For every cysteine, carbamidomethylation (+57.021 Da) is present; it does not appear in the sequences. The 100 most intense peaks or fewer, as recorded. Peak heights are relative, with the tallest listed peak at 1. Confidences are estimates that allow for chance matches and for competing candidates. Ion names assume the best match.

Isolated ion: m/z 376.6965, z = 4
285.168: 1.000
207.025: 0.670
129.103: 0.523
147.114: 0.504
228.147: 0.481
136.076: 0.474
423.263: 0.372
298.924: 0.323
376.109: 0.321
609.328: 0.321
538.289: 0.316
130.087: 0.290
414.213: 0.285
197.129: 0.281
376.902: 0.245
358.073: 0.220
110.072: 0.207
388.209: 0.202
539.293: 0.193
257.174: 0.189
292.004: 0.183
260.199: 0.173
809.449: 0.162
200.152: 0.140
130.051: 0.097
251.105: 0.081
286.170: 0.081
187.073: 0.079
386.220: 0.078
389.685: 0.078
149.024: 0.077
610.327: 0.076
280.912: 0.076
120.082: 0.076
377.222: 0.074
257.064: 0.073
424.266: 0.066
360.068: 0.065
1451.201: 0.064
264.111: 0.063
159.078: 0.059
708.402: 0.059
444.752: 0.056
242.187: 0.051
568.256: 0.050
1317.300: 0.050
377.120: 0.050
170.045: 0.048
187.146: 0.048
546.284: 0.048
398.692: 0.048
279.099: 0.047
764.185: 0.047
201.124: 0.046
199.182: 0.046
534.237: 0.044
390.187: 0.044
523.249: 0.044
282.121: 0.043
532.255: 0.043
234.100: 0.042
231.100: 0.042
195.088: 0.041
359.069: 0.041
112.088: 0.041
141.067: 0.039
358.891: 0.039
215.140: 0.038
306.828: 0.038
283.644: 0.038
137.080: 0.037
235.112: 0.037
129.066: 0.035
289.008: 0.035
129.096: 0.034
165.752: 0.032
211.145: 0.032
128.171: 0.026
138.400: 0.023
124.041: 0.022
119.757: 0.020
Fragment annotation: 147.114 [y1], 260.199 [y2], 423.263 [y3], 538.289 [y4], 609.328 [y5], 708.402 [y6], 809.449 [y7], 228.147 [b2], 285.168 [b3], 414.213 [b4], 398.692 [b8++], 129.103 [y1-H2O], 130.087 [y1-NH3], 242.187 [y2-H2O], 389.685 [b8-H2O++], 532.255 [b11-H2O++], 200.152 [a2], 257.174 [a3], 386.220 [a4], 129.066 [internal AG], 159.078 [internal GE-CO], 187.073 [internal GE], 195.088 [internal GH], 201.124 [internal TV], 251.105 [internal DY-CO], 264.111 [internal SGH-H2O], 279.099 [internal DY], 282.121 [internal SGH], 110.072 [imm(H)], 112.088 [imm(R-NH3)], 136.076 [imm(Y)], 137.080 [imm(Y) isotope], 286.170 [b3 isotope], 390.187 [b8-H2O++ isotope], 424.266 [y3 isotope], 539.293 [y4 isotope], 610.327 [y5 isotope]
Sequence: RAGESGHTVADYLK
Confidence: 99%
Chemical formula: C64H102N20O22; Calculated monoisotopic mass: 1502.7478 Da; Intensity explained: 62%; Protein match: Dual specificity tyrosine-phosphorylation-regulated kinase 1A (DYRK1A, Q13627); Organism: Homo sapiens; Observed mass: 1502.757 Da

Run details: The analysed material came from Homo sapiens. Protease: trypsin. Peptide fragmentation: HCD.